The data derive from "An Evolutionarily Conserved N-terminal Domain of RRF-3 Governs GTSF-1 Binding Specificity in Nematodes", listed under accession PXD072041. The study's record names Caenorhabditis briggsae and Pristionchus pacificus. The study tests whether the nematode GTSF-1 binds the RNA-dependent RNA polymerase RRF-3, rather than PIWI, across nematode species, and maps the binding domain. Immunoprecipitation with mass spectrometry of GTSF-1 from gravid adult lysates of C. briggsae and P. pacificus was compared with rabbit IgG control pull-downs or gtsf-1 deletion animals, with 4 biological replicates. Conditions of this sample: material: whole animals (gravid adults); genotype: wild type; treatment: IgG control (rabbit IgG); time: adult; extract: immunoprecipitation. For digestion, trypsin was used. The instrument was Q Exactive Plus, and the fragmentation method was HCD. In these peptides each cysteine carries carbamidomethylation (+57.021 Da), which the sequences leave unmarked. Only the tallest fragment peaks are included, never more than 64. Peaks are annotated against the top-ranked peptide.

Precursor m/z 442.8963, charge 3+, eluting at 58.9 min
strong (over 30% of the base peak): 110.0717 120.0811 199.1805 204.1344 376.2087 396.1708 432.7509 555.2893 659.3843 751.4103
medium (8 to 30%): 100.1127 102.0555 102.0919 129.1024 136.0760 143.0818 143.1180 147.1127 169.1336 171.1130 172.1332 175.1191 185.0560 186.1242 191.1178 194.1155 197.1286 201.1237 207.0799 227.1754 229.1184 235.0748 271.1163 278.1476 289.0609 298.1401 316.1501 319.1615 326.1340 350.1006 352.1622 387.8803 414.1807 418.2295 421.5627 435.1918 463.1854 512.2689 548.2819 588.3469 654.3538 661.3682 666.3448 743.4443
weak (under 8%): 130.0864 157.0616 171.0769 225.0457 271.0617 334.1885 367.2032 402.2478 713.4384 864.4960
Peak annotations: 147.1127 (y1 +K); 204.1344 (y2 +G); 319.1615 (y3 +D); 418.2295 (y4 +V); 555.2893 (y5 +H); 278.1476 (y5^2); 654.3538 (y6 +V); 751.4103 (y7 +P); 376.2087 (y7^2); 864.4960 (y8 +I); 432.7509 (y8^2); 235.0748 (b2 +M[Oxidation]S); 350.1006 (b3 +D); 463.1854 (b4 +I); 129.1024 (y1-H2O); 130.0864 (y1-NH3); 186.1242 (y2-H2O); 367.2032 (y7-H2O^2); 171.0769 (b2-CH4SO); 512.2689 (b5-CH4SO); 207.0799 (a2); 435.1918 (a4); 421.5627 (precursor-CH4SO^3); 169.1336 (int. PV-CO); 197.1286 (int. PV); 199.1805 (int. II-CO); 201.1237 (int. DI-CO); 227.1754 (int. II); 229.1184 (int. DI); 298.1401 (int. SDI-H2O); 316.1501 (int. SDI); 334.1885 (int. PVH); 352.1622 (int. HVD); 548.2819 (int. PVHVD); 110.0717 (immonium H)
Best candidate: M[Oxidation]SDIIPVHVDGK
How sure: 99%
Could also be: -
Modified residues: oxidation on M1 | Calculated mass: 1325.6649 Da | Bonds covered: 10 of 11 | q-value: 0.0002 | Source protein: Nuclear pore complex protein Nup98-Nup96 (WBGene00107476, A0A2A6C9K4) | Protein positions: 1927-1938 | Species: Pristionchus pacificus | Measured neutral mass: 1325.667 Da | Residues whose order the peaks leave open: M1-S2